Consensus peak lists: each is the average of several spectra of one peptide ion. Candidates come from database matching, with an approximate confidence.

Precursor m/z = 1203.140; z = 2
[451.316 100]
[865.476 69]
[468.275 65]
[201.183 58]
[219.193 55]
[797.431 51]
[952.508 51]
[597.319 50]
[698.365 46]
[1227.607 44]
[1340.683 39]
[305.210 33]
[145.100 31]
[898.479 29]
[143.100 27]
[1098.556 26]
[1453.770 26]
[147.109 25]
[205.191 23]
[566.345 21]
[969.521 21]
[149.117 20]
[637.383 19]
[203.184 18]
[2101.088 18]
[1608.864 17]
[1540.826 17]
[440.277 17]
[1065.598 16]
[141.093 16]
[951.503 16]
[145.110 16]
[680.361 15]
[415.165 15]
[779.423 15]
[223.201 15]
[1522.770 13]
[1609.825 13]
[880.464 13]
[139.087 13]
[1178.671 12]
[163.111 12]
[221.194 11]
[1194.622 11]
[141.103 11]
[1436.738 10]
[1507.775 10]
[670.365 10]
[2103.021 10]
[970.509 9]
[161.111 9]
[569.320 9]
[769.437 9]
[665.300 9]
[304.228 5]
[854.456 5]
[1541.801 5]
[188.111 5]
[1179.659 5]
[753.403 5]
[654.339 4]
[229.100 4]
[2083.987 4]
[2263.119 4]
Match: (itraq8)-YETVTAEELLSPMADK(itraq8) [near certain]
Cleavages seen: 14 of 15
Protein match: Respiratory nitrate reductase 1 alpha chain (narG, P09152)
Order not fixed by the main ion series: P12-M13
Explained peaks: 229.10 internal-PM, 305.21 whole tag, 415.17 internal-PMAD, 440.28 a1, 451.32 y1, 468.28 b1, 566.35 y2, 569.32 a2, 597.32 b2, 637.38 y3, 670.37 a3, 680.36 b3-18, 698.37 b3, 769.44 a4, 779.42 b4-18, 797.43 b4, 854.46 y13(2+), 865.48 y5, 880.46 b5-18, 898.48 b5, 951.50 b6-18, 952.51 y6, 969.52 b6, 970.51 b6 M+1, 1065.60 y7, 1098.56 b7, 1178.67 y8, 1179.66 y8 M+1, 1194.62 precursor-17(2+), 1227.61 b8, 1340.68 b9, 1436.74 y10, 1453.77 b10, 1507.78 y11, 1522.77 b11-18, 1540.83 b11, 1608.86 y12

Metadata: Taxonomy: Escherichia coli. Precursors were fragmented using HCD.